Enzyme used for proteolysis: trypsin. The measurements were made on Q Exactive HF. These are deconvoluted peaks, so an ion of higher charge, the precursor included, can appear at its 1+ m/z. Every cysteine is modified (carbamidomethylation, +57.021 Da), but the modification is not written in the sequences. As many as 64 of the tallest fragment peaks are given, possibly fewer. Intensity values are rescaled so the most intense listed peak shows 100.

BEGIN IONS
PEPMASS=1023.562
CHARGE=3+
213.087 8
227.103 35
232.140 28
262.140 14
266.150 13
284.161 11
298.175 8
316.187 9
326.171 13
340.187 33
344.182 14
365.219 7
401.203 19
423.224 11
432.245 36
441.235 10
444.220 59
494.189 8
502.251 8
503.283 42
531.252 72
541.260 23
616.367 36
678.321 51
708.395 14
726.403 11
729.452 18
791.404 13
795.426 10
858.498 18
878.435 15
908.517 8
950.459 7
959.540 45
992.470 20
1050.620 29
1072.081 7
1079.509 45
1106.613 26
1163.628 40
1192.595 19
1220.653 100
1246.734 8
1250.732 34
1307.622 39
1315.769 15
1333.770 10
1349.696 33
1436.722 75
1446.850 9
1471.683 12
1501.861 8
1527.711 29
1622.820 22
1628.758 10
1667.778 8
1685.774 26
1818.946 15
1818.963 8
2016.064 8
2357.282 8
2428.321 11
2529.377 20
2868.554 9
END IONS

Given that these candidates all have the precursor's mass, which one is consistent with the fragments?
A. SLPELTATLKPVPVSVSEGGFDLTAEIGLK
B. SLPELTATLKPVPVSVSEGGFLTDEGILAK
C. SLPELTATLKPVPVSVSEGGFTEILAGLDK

Answer: C, SLPELTATLKPVPVSVSEGGFTEILAGLDK. Matching the b and y ions to the spectrum gives 16 for A, 16 for B and 22 for C.

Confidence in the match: 99%
Fragment assignments: 227.103 = internal-PE, 262.140 = y2, 266.150 = internal-PVS-H2O, 284.161 = internal-PVS, 298.175 = b3, 326.171 = internal-ELT-H2O, 340.187 = internal-LPE, 344.182 = internal-ELT, 432.245 = y4, 441.235 = internal-PELT, 503.283 = y5, 616.367 = y6, 729.452 = y7, 795.426 = b8-H2O, 858.498 = y8, 908.517 = b9-H2O, 959.540 = y9, 1072.081 = y21²⁺, 1106.613 = y10, 1163.628 = y11, 1220.653 = y12, 1250.732 = b12, 1349.696 = y13, 1436.722 = y14, 1446.850 = b14, 1622.820 = y16, 1818.946 = y18, 2357.282 = y23, 2428.321 = y24, 2529.377 = y25, 2868.554 = y28